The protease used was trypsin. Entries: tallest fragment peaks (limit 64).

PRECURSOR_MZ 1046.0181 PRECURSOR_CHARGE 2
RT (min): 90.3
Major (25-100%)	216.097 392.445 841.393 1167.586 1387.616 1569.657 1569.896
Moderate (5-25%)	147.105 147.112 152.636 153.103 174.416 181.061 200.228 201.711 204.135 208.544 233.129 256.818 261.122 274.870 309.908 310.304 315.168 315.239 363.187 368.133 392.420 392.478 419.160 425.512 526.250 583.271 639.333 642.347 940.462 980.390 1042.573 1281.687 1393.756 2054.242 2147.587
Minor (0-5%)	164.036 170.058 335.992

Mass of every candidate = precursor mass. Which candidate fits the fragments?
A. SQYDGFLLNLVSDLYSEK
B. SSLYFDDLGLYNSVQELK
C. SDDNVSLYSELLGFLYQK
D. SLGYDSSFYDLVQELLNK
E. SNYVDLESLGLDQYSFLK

Candidate A.

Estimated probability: 0.99
Labelled peaks: 147.112 (y1), 216.097 (b2), 363.187 (y3), 526.250 (y4), 639.333 (y5), 841.393 (y7), 940.462 (y8), 1167.586 (y10), 1393.756 (y12)